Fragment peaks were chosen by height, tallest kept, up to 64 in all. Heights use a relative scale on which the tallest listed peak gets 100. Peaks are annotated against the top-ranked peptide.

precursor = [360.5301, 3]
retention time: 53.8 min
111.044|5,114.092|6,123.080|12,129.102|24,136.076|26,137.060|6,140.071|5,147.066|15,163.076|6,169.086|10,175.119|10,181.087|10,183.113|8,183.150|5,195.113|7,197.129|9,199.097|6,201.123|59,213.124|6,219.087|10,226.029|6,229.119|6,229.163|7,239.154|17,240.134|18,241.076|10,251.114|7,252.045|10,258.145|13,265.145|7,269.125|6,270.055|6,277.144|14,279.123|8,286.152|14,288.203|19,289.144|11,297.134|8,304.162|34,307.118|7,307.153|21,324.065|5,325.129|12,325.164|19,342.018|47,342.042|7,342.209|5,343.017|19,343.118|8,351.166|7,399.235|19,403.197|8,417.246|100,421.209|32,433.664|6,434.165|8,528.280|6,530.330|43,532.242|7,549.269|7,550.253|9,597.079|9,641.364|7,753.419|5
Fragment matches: 114.092 is y1-H2O, 136.076 is imm. Y, 240.134 is b2-H2O, 258.145 is b2, 288.203 is y2, 399.235 is y3-H2O, 403.197 is b3-H2O, 417.246 is y3, 421.209 is b3, 528.280 is internal EIER, 530.330 is y4, 532.242 is b4-H2O, 550.253 is b4, 641.364 is y5-H2O
Candidate peptides:
1) KEYEIERL, high
PTMs: none
Monoisotopic mass: 1078.5659 Da
Precursor error: +2.4 ppm
Share of listed intensity explained: 35%
Cleavages seen: 5 of 7
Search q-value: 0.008
Organism: Homo sapiens
Order not fixed by the main ion series: K1-E2, R7-L8

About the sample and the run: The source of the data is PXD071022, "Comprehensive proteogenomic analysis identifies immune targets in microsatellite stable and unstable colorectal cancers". organism=Homo sapiens. Sample details: material: primary tumor tissue (colon); clinical group: colorectal adenocarcinoma; extract: HLA class I peptides (W6/32 immunoprecipitation). Undigested sample; no protease applied. Instrument = Orbitrap Ascend.